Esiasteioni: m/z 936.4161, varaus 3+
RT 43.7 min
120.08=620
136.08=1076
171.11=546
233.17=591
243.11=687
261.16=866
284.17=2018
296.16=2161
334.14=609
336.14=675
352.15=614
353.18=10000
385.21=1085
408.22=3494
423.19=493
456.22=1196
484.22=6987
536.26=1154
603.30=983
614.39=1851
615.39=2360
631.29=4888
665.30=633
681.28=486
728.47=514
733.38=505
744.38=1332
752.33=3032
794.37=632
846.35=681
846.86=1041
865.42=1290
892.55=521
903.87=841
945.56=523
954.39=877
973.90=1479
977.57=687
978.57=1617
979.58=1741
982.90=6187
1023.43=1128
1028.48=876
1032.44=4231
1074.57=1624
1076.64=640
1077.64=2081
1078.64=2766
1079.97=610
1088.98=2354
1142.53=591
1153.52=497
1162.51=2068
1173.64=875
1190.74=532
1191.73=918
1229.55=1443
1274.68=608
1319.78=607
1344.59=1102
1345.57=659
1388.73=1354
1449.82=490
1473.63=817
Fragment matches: 284.17 y2 +HK | 536.26 y4 +HD | 665.30 y5 +E | 752.33 y6 +S | 865.42 y7 +I | 1028.48 y8 +Y | 1142.53 y9 +N | 1229.55 y10 +S | 1344.59 y11 +D | 1473.63 y12 +E | 846.35 y14++ +SM | 903.87 y15++ +D | 954.39 y16++ +T | 982.90 y17++ +G | 1032.44 y18++ +V | 1088.98 y19++ +L | 1162.51 y20++ +F | 296.16 b3 +[Gln->pyro-Glu]-QAL | 353.18 b4 +G | 484.22 b5 +M | 631.29 b6 +F | 744.38 b7 +L | 973.90 y17-H2O++ | 1023.43 y18-H2O++ | 1079.97 y19-H2O++ | 1153.52 y20-H2O++ | 233.17 internal FL-CO | 261.16 internal FL | 336.14 internal GMF | 120.08 imm F | 136.08 imm Y | 846.86 y14++ M+1
Match: [Gln->pyro-Glu]-QALGMFLVGTDSMEDSNYISEHDHK
How sure: 99%
Theoretical neutral mass: 2806.2214 Da; Mass error: +1.8 ppm; Share of listed intensity explained: 65%; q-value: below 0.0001; Protein: 3-hydroxyacyl-CoA dehydrogenase NAD-binding protein (Celly_2545, F0RIL8); Residues: 719-743; Protein's organism: Cellulophaga lytica
Probably mixed in: GLVDVNTVEVLTDAADIK/2 at m/z 936.50, with 171.11 b2 | 385.21 b4 | 733.38 y7 | 1074.57 y10 | 1173.64 y11 | 1274.68 y12 | 1388.73 y13

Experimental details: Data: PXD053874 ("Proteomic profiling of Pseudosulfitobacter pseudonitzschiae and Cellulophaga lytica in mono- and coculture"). Organisms in this study: Cellulophaga lytica and Pseudosulfitobacter pseudonitzschiae. Sample details: material: cells from agar colonies; medium: RMAR agar (1.2% agar). The proteins had been digested by trypsin. Data were collected with HCD fragmentation on Orbitrap Exploris 480.